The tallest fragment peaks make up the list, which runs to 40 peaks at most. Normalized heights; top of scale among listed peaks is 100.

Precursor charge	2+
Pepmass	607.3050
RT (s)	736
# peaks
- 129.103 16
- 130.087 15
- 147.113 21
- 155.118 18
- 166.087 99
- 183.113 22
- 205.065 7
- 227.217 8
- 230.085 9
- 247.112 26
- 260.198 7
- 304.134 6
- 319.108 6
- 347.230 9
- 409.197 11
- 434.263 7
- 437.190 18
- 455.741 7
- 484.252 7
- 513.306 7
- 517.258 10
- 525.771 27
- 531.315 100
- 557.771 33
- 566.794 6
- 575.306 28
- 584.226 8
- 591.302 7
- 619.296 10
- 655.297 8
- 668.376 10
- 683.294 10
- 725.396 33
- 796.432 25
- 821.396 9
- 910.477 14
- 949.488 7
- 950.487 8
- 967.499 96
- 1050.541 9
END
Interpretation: VM[Oxidation]GNAGHPSSLK
Posterior probability: 0.99
Elemental formula: C50H84N16O17S; Calculated mass: 1212.5921 Da; Error: +2.8 ppm; Matched intensity: 74%; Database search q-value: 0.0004; Neutral mass: 1212.595 Da; Stretches of unproven order: none
Explained peaks:
y1-H2O	129.103
y1-NH3	130.087
y1	147.113
b2-CH4SO	183.113
M[Oxidation]G internal	205.065
b2	247.112
y2	260.198
b3	304.134
M[Oxidation]GN internal	319.108
y3	347.230
y4	434.263
y9^2+	455.741
y10^2+	484.252
y5-H2O	513.306
y11-CH4SO^2+	525.771
y5	531.315
y11^2+	557.771
parent-CH4SO^2+	575.306
b7-CH4SO	619.296
a7	655.297
y6	668.376
b7	683.294
y7	725.396
y8	796.432
y9	910.477
y10-H2O	949.488
y10-H2O isotope	950.487
y10	967.499
y11-CH4SO	1050.541

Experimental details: The sample material stems from Danio rerio. Enzymatic digestion was performed using trypsin. Fragmentation | HCD.